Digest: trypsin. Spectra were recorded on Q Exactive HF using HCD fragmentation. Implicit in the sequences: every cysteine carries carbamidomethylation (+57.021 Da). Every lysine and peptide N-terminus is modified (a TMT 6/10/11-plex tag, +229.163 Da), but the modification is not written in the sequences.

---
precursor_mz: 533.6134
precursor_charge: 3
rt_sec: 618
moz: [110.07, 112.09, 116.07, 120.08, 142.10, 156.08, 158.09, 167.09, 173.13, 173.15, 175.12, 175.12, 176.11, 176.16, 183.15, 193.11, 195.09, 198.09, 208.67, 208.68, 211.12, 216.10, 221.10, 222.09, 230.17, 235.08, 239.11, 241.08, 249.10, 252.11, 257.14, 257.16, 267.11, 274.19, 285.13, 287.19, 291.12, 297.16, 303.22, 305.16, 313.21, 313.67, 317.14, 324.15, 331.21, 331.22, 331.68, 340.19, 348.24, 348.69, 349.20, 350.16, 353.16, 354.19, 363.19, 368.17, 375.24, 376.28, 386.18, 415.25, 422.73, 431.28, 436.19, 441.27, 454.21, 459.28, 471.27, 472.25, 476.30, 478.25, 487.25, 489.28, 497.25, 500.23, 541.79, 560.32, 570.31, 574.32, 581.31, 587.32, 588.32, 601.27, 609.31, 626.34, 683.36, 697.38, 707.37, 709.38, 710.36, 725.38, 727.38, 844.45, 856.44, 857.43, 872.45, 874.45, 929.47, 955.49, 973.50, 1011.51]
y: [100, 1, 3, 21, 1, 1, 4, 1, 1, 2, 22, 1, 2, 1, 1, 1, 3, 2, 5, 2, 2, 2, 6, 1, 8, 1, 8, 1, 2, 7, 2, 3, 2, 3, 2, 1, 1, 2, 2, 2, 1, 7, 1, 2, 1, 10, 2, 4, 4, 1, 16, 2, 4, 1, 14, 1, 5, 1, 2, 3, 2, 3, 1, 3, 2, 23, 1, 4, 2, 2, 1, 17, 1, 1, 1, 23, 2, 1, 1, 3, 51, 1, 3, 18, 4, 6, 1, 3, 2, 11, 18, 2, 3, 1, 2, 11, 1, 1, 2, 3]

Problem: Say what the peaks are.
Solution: y1 +R (175.12), y2 +V (274.19), y3 +T (375.24), y4 +N (489.28), y5 +H (626.34), y5^2 (313.67), y6 +T (727.38), y7 +F (874.45), y8 +H (1011.51), b1 +T (331.22), b2 +Q (459.28), b3 +E (588.32), b4 +H (725.38), b4^2 (363.19), b5 +F (872.45), b6 +T (973.50), b6^2 (487.25), y1-NH3 (158.09), y2-NH3 (257.16), y4-H2O (471.27), y4-NH3 (472.25), y5-NH3 (609.31), y5-NH3^2 (305.16), y6-H2O (709.38), y6-NH3 (710.36), y7-H2O (856.44), y7-NH3 (857.43), y8-H2O^2 (497.25), b2-H2O (441.27), b3-H2O (570.31), b4-H2O (707.37), b4-H2O^2 (354.19), b6-H2O (955.49), b6-H2O^2 (478.25), a1 (303.22), a2 (431.28), a3 (560.32), a4 (697.38), a5 (844.45), int(NT-H2O) (198.09), int(TH-CO) (211.12), int(NT) (216.10), int(TH-H2O) (221.10), int(TH) (239.11), int(EH-H2O) (249.10), int(HN) (252.11), int(HF-CO) (257.14), int(EH) (267.11), int(HF) (285.13), int(THN) (353.16), int(HFT-H2O) (368.17), int(HFT) (386.18), int(THNT) (454.21), int(FTHN) (500.23), imm(H) (110.07), imm(R-NH3) (112.09), imm(F) (120.08), intact tag (230.17)

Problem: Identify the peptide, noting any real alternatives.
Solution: TQEHFTHNTVR
Est. probability: 0.99

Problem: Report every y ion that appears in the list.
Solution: y1, y2, y3, y4, y5, y6, y7 and y8.

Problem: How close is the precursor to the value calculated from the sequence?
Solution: m/z calculated: 533.6127. Resulting error: +1.2 ppm.